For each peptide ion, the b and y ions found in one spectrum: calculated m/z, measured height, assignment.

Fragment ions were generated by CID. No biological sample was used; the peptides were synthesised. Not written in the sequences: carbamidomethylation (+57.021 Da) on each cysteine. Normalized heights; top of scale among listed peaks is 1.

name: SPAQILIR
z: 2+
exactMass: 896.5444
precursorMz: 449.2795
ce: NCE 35
moz: [175.119, 185.092, 256.129, 288.203, 321.719, 357.237, 384.188, 401.287, 405.763, 497.272, 514.371, 610.356, 642.430, 713.467, 723.440, 810.520]
intensity: [0.17, 0.25, 0.20, 0.39, 0.04, 0.27, 0.35, 0.69, 1.00, 0.23, 0.94, 0.24, 0.65, 0.74, 0.23, 0.02]
ion: ["y1", "b2", "b3", "y2", "y5^2", "y6^2", "b4", "y3", "y7^2", "b5", "y4", "b6", "y5", "y6", "b7", "y7"]

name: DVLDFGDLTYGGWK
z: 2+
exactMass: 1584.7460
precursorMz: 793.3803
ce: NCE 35
moz: [328.187, 333.192, 390.214, 443.214, 447.235, 470.232, 498.743, 572.277, 590.282, 610.298, 629.791, 647.304, 686.333, 711.346, 735.867, 762.330, 824.430, 875.415, 939.457, 976.462, 996.479, 1139.526, 1143.547, 1196.547, 1253.568, 1258.574, 1371.658, 1439.648]
intensity: [0.13, 0.04, 0.09, 0.19, 0.21, 0.01, 0.01, 0.10, 0.32, 0.39, 0.05, 0.13, 0.89, 0.50, 0.06, 0.24, 0.22, 0.28, 0.26, 0.29, 1.00, 0.08, 0.53, 0.14, 0.05, 0.52, 0.11, 0.18]
ion: ["b3", "y2", "y3", "b4", "y4", "y8^2", "y9^2", "y10^2", "b5", "y5", "y11^2", "b6", "y12^2", "y6", "y13^2", "b7", "y7", "b8", "y8", "b9", "y9", "b10", "y10", "b11", "b12", "y11", "y12", "b13"]

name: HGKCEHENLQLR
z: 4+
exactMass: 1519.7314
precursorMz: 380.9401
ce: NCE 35
moz: [144.605, 175.119, 195.088, 208.634, 242.110, 250.443, 265.176, 288.203, 293.457, 303.835, 306.632, 322.198, 323.183, 331.472, 346.849, 369.166, 375.161, 386.719, 400.193, 411.853, 416.262, 439.682, 442.891, 455.249, 461.898, 483.213, 496.704, 519.770, 529.346, 553.246, 599.785, 612.256, 617.275, 643.389, 663.833, 692.344, 749.315]
intensity: [0.01, 0.09, 0.01, 0.03, 0.03, 0.02, 0.17, 1.00, 0.03, 0.01, 0.01, 0.06, 0.02, 0.50, 0.01, 0.26, 0.58, 0.01, 0.14, 0.47, 0.74, 0.12, 0.03, 0.04, 0.03, 0.01, 0.67, 0.01, 0.09, 0.68, 0.01, 0.02, 0.06, 0.01, 0.01, 0.01, 0.01]
ion: ["y2^2", "y1", "b2", "y3^2", "b4^2", "b6^3", "y4^2", "y2", "b7^3", "y7^3", "b5^2", "y5^2", "b3", "b8^3", "y8^3", "b9^3", "b6^2", "y6^2", "y9^3", "b10^3", "y3", "b7^2", "y10^3", "y7^2", "y11^3", "b4", "b8^2", "y8^2", "y4", "b9^2", "y9^2", "b5", "b10^2", "y5", "y10^2", "y11^2", "b6"]

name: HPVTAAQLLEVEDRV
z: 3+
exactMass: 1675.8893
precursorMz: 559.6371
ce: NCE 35
moz: [195.111, 235.119, 274.187, 289.158, 309.166, 334.187, 353.188, 373.688, 389.214, 409.730, 430.230, 435.235, 466.272, 486.772, 506.272, 518.257, 530.793, 550.801, 577.309, 580.327, 586.320, 617.325, 644.848, 672.362, 702.362, 705.368, 721.896, 746.368, 770.422, 780.412, 818.452, 859.452, 931.536, 972.536, 1060.579, 1159.647]
intensity: [0.01, 0.01, 0.01, 0.01, 0.01, 0.01, 0.01, 0.01, 0.05, 0.07, 0.05, 0.01, 0.22, 0.02, 0.01, 0.10, 0.29, 0.11, 0.01, 0.15, 0.01, 0.09, 0.08, 0.02, 0.02, 0.03, 0.01, 0.11, 0.01, 1.00, 0.05, 0.02, 0.02, 0.01, 0.01, 0.01]
ion: ["y3^2", "b2", "y2", "b6^2", "y5^2", "b3", "b7^2", "y6^2", "y3", "b8^2", "y7^2", "b4", "b9^2", "y8^2", "b5", "y4", "b10^2", "y9^2", "b6", "b11^2", "y10^2", "y5", "b12^2", "y12^2", "b13^2", "b7", "y13^2", "y6", "y14^2", "b14^2", "b8", "y7", "b9", "y8", "b10", "b11"]

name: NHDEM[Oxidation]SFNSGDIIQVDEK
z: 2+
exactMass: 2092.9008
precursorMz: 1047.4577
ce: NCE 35
moz: [367.136, 391.182, 490.251, 496.179, 539.698, 552.283, 568.209, 609.304, 618.309, 625.723, 643.214, 682.265, 682.838, 726.354, 730.246, 731.393, 799.872, 802.836, 844.477, 852.370, 864.393, 877.315, 909.884, 921.907, 959.504, 974.405, 990.436, 991.357, 1016.526, 1078.389, 1103.558, 1135.411, 1217.601, 1250.438, 1363.522, 1364.669, 1451.701, 1476.606, 1598.737, 1604.665, 1703.733, 1727.779, 1818.760, 1842.806, 1947.802]
intensity: [0.15, 0.45, 0.43, 0.20, 0.05, 0.02, 0.06, 0.04, 0.84, 0.07, 0.21, 0.06, 0.03, 0.05, 0.11, 0.81, 0.02, 0.04, 0.87, 0.05, 0.01, 0.37, 0.16, 0.02, 0.24, 0.40, 0.63, 0.63, 1.00, 0.16, 0.60, 0.05, 0.66, 0.56, 0.50, 0.62, 0.44, 0.93, 0.22, 0.38, 0.46, 0.29, 0.57, 0.41, 0.05]
ion: ["b3", "y3", "y4", "b4", "b9^2", "y10^2", "b10^2", "y11^2", "y5", "b11^2", "b5", "b12^2", "y12^2", "y13^2", "b6", "y6", "y14^2", "b14^2", "y7", "b15^2", "y15^2", "b7", "b16^2", "y16^2", "y8", "b17^2", "y17^2", "b8", "y9", "b9", "y10", "b10", "y11", "b11", "b12", "y12", "y13", "b13", "y14", "b14", "b15", "y15", "b16", "y16", "b17"]

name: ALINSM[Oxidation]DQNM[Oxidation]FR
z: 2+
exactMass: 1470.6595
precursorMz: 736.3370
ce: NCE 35
moz: [298.213, 322.187, 412.255, 469.223, 487.197, 499.287, 530.713, 583.266, 587.734, 644.276, 646.323, 700.818, 711.324, 761.350, 826.351, 889.408, 973.387, 1003.451, 1060.419, 1150.487, 1174.462, 1287.546, 1297.555]
intensity: [0.07, 0.17, 0.07, 0.14, 0.02, 0.04, 0.07, 0.30, 0.44, 1.00, 0.07, 0.06, 0.18, 0.09, 0.35, 0.08, 0.21, 0.07, 0.47, 0.11, 0.48, 0.05, 0.09]
ion: ["b3", "y2", "b4", "y3", "y7^2", "b5", "y8^2", "y4", "y9^2", "y10^2", "b6", "y11^2", "y5", "b7", "y6", "b8", "y7", "b9", "y8", "b10", "y9", "y10", "b11"]

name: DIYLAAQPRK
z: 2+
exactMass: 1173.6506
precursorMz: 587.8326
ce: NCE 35
moz: [229.118, 300.185, 303.214, 335.703, 392.182, 392.245, 400.267, 473.777, 505.266, 514.780, 528.325, 530.319, 576.303, 599.362, 647.340, 670.399, 775.398, 783.484, 872.451, 946.547, 1028.552, 1059.631]
intensity: [0.11, 0.02, 0.01, 0.05, 0.51, 0.51, 0.38, 0.49, 0.15, 0.01, 0.25, 0.17, 0.10, 0.59, 0.12, 1.00, 0.03, 0.43, 0.01, 0.20, 0.05, 0.01]
ion: ["b2", "y5^2", "y2", "y6^2", "b3", "y7^2", "y3", "y8^2", "b4", "b9^2", "y4", "y9^2", "b5", "y5", "b6", "y6", "b7", "y7", "b8", "y8", "b9", "y9"]

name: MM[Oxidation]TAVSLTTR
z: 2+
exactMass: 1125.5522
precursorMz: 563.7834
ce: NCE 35
moz: [175.119, 276.167, 279.083, 289.169, 377.214, 380.131, 451.168, 490.298, 498.263, 550.236, 577.330, 637.268, 676.399, 747.436, 750.352, 848.484, 851.400, 952.448, 995.519]
intensity: [0.04, 0.03, 0.26, 0.02, 0.13, 0.11, 0.21, 0.13, 0.10, 0.21, 0.52, 0.03, 0.43, 0.25, 0.03, 1.00, 0.02, 0.01, 0.03]
ion: ["y1", "y2", "b2", "y5^2", "y3", "b3", "b4", "y4", "y9^2", "b5", "y5", "b6", "y6", "y7", "b7", "y8", "b8", "b9", "y9"]

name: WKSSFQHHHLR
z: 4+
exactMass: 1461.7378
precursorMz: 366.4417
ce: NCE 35
moz: [158.094, 175.119, 213.135, 233.798, 245.126, 276.484, 281.664, 288.203, 301.149, 315.182, 318.661, 325.507, 346.835, 350.194, 354.518, 382.690, 383.528, 392.521, 402.214, 414.223, 425.262, 426.227, 430.216, 451.219, 487.757, 489.246, 519.749, 531.273, 562.321, 574.789, 588.278, 636.314, 699.380, 764.373, 901.432]
intensity: [0.08, 0.05, 0.26, 0.05, 0.01, 0.03, 0.21, 0.13, 0.03, 0.24, 0.11, 0.18, 0.05, 0.35, 0.07, 0.03, 1.00, 0.03, 0.01, 0.17, 0.24, 0.98, 0.13, 0.04, 0.26, 0.03, 0.12, 0.13, 0.04, 0.19, 0.01, 0.02, 0.01, 0.01, 0.01]
ion: ["b2^2", "y1", "y3^2", "y5^3", "b4^2", "y6^3", "y4^2", "y2", "b7^3", "b2", "b5^2", "y7^3", "b8^3", "y5^2", "y8^3", "b6^2", "y9^3", "b9^3", "b3", "y6^2", "y3", "y10^3", "b10^3", "b7^2", "y7^2", "b4", "b8^2", "y8^2", "y4", "y9^2", "b9^2", "b5", "y5", "b6", "b7"]

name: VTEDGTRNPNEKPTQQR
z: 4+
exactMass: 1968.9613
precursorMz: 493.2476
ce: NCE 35
moz: [175.119, 201.123, 216.122, 253.149, 266.646, 303.178, 315.172, 330.166, 366.528, 379.219, 380.185, 404.542, 431.236, 437.207, 443.741, 445.193, 480.236, 500.762, 502.214, 532.284, 549.289, 556.604, 590.622, 599.290, 603.262, 606.310, 607.276, 624.305, 629.337, 671.323, 684.361, 734.884, 757.432, 759.363, 763.395, 770.374, 820.909, 873.406, 885.430, 886.474, 898.432, 1097.570, 1213.544]
intensity: [0.01, 1.00, 0.01, 0.01, 0.01, 0.02, 0.27, 0.04, 1.00, 0.07, 0.15, 0.02, 0.06, 0.21, 0.11, 0.20, 0.07, 0.04, 0.01, 0.04, 0.61, 0.01, 0.15, 0.06, 0.02, 0.40, 0.10, 0.15, 0.79, 0.03, 0.01, 0.01, 0.02, 0.03, 0.02, 0.01, 0.03, 0.13, 0.02, 0.02, 0.01, 0.01, 0.01]
ion: ["y1", "b2", "y3^2", "y6^3", "y4^2", "y2", "y5^2", "b3", "y9^3", "y6^2", "b7^2", "y10^3", "y3", "b8^2", "y7^2", "b4", "b13^3", "y8^2", "b5", "y4", "y9^2", "b15^3", "y15^3", "b16^3", "b6", "y10^2", "b11^2", "y16^3", "y5", "b12^2", "y11^2", "y12^2", "y6", "b7", "y13^2", "b14^2", "y14^2", "b8", "y15^2", "y7", "b16^2", "y9", "b11"]

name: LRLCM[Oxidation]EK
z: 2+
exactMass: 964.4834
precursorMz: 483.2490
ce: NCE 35
moz: [147.113, 270.192, 272.157, 276.155, 292.114, 345.675, 348.656, 383.277, 410.196, 423.191, 426.707, 543.307, 583.221, 690.343, 696.305, 819.385, 852.407]
intensity: [0.16, 0.19, 0.02, 0.10, 0.01, 0.03, 0.01, 0.11, 0.10, 0.17, 0.08, 0.31, 0.09, 0.32, 0.39, 1.00, 0.01]
ion: ["y1", "b2", "b4^2", "y2", "y4^2", "b5^2", "y5^2", "b3", "b6^2", "y3", "y6^2", "b4", "y4", "b5", "y5", "b6", "y6"]

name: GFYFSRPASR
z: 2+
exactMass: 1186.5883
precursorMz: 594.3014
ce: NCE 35
moz: [175.119, 205.097, 262.151, 293.675, 333.188, 337.191, 368.160, 379.685, 410.725, 428.211, 430.241, 492.257, 507.246, 515.229, 565.791, 602.261, 673.374, 758.362, 820.442, 855.415, 926.452, 983.506, 1013.484]
intensity: [0.08, 0.05, 0.41, 0.03, 0.02, 0.03, 0.29, 0.01, 0.11, 0.01, 1.00, 0.25, 0.03, 0.03, 0.10, 0.02, 0.07, 0.56, 0.05, 0.01, 0.21, 0.04, 0.33]
ion: ["y1", "b2", "y2", "y5^2", "y3", "y6^2", "b3", "b6^2", "y7^2", "b7^2", "y4", "y8^2", "b9^2", "b4", "y9^2", "b5", "y6", "b6", "y7", "b7", "b8", "y8", "b9"]

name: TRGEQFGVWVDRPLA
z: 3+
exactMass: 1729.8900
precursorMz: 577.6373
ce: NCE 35
moz: [203.139, 258.156, 286.164, 300.192, 315.178, 335.698, 360.177, 388.688, 428.737, 438.222, 444.220, 456.293, 478.272, 506.782, 531.262, 571.320, 572.279, 638.309, 644.346, 670.388, 708.867, 716.360, 719.347, 737.378, 776.369, 815.428, 821.428, 856.468, 875.437, 955.536, 1012.557, 1061.516, 1160.585]
intensity: [0.01, 0.11, 0.03, 0.21, 0.01, 0.05, 0.01, 0.03, 0.53, 0.42, 0.05, 0.13, 0.12, 0.05, 0.57, 0.45, 0.08, 0.18, 0.01, 0.53, 0.01, 1.00, 0.04, 0.01, 0.10, 0.01, 0.28, 0.43, 0.45, 0.14, 0.01, 0.04, 0.01]
ion: ["y2", "b2", "y5^2", "y3", "b3", "y6^2", "b6^2", "b7^2", "y7^2", "b8^2", "b4", "y4", "y8^2", "y9^2", "b9^2", "y5", "b5", "b11^2", "y11^2", "y6", "y12^2", "b12^2", "b6", "y13^2", "b7", "y14^2", "b14^2", "y7", "b8", "y8", "y9", "b9", "b10"]

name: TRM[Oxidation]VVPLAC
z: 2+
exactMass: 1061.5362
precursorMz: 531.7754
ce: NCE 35
moz: [179.048, 250.086, 258.156, 302.168, 363.170, 405.191, 407.236, 442.755, 460.222, 481.252, 504.260, 559.291, 603.328, 700.381, 805.395, 813.465, 884.502]
intensity: [0.11, 0.09, 0.01, 0.01, 0.01, 0.01, 0.01, 0.10, 1.00, 0.01, 0.03, 0.02, 0.99, 0.01, 0.01, 0.14, 0.26]
ion: ["y1", "y2", "b2", "b5^2", "y3", "b3", "b7^2", "b8^2", "y4", "y8^2", "b4", "y5", "b5", "b6", "y7", "b7", "b8"]